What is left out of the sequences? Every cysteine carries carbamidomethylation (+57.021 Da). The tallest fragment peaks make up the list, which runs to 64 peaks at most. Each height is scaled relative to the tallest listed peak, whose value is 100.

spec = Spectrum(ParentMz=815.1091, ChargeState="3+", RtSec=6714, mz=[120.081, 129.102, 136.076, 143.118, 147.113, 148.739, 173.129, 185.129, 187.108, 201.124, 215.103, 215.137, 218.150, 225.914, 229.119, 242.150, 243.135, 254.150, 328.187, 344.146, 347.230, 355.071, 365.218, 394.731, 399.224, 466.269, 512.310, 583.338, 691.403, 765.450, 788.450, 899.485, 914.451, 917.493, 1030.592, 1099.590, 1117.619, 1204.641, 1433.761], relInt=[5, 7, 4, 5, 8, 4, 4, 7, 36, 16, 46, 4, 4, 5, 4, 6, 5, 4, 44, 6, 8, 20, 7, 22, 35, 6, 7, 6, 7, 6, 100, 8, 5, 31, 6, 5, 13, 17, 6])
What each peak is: 129.102 = y(1)-H2O, 147.113 = y(1), 173.129 = internal-SL-CO, 185.129 = internal-LA, 187.108 = a(2), 201.124 = internal-SL, 215.103 = b(2), 215.137 = y(4)-NH3 2+, 229.119 = internal-EV, 243.135 = internal-LE, 328.187 = b(3), 344.146 = internal-EVD, 347.230 = y(3), 394.731 = y(8) 2+, 399.224 = b(4), 512.310 = b(5), 583.338 = b(6), 691.403 = y(7), 765.450 = b(8)-H2O, 788.450 = y(8), 899.485 = y(9)-H2O, 917.493 = y(9), 1030.592 = y(10), 1099.590 = y(11)-H2O, 1117.619 = y(11), 1204.641 = y(12)
Peptide call: DVLALASLEVDLSSIEPGSTVTVK, 99%
PTMs: none
Molecular formula: C107H183N25O39
Theoretical neutral mass: 2442.3105 Da
Error: -2.1 ppm
Intensity explained: 85%
Protein: Cytochrome b-c1 complex subunit Rieske, mitochondrial (LOC101257727, A0A3Q7JLM2)
Species: Solanum lycopersicum
Residues whose order the peaks leave open: D1-V2, S7-L12, G18-V21, T22-V23

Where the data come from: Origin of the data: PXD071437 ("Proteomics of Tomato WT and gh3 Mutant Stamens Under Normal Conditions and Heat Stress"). Species sampled: Solanum lycopersicum. Sample details: strain: Micro-Tom; material: stamens from 10 mm floral buds. Proteolytic enzyme: trypsin. Instrument for these spectra: Q Exactive.